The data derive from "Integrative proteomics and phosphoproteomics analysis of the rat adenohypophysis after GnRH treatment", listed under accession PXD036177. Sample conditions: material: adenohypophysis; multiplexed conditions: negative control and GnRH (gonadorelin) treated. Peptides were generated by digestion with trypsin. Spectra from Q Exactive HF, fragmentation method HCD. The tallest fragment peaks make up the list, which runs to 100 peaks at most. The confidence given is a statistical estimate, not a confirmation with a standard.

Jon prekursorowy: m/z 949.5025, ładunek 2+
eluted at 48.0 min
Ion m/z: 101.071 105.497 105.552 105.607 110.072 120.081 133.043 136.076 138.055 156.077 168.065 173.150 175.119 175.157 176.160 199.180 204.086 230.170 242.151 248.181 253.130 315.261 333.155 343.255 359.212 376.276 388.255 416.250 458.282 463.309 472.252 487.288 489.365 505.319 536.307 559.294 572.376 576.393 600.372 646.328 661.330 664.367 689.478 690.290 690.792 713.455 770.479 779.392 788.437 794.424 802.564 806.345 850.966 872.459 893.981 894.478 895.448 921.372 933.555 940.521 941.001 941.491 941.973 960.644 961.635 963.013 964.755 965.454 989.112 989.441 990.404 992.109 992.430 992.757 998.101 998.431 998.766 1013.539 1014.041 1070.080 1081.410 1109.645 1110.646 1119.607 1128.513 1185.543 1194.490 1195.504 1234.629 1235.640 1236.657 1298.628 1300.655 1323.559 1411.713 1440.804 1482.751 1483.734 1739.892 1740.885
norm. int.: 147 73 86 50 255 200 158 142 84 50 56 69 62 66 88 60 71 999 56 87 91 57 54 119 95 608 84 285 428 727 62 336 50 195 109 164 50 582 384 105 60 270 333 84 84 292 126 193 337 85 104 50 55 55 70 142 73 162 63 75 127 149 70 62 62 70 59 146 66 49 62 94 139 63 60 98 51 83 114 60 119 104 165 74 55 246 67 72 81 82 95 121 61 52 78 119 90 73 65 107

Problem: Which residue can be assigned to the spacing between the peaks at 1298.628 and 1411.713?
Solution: Measured gap 113.085 versus residue mass 113.084: a match to leucine or isoleucine (L/I).

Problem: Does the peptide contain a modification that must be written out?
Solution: Yes, namely a TMT 6/10/11-plex tag on the N-terminus, carbamidomethylation on C11 and a TMT 6/10/11-plex tag on K12.

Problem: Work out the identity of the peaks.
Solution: 376.276 is y1 +K[TMT6plex], 536.307 is y2 +C[Carbamidomethyl], 664.367 is y3 +Q, 779.392 is y4 +D, 965.454 is y6 +AD, 1128.513 is y7 +Y, 1185.543 is y8 +G, 1298.628 is y9 +L, 1411.713 is y10 +L, 1482.751 is y11 +A, 416.250 is b1 +[TMT6plex]-W, 487.288 is b2 +A, 600.372 is b3 +L, 713.455 is b4 +L, 770.479 is b5 +G, 1119.607 is b8 +YAD, 1234.629 is b9 +D, 388.255 is a1, 572.376 is a3, 101.071 is Q immonium, 133.043 is C(cam) immonium, 136.076 is Y immonium, 230.170 is intact tag, 1235.640 is b9 13C

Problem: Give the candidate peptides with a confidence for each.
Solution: [TMT6plex]-WALLGYADDQC[Carbamidomethyl]K[TMT6plex]
Assignment confidence: high, 99%
Alternatives: nothing close

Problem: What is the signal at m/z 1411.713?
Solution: m/z 1411.713 represents y10, namely the last 10 residues (LLGYADDQCK), charge 1+.

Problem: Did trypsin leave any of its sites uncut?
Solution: None.

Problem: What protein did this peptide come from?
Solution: Glyoxalase domain-containing protein 4 (Glod4, Q5I0D1), residues 172 to 183 (not unique: other genes encoding it, 1).

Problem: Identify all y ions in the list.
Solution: y1, y2, y3, y4, y6, y7, y8, y9, y10 and y11.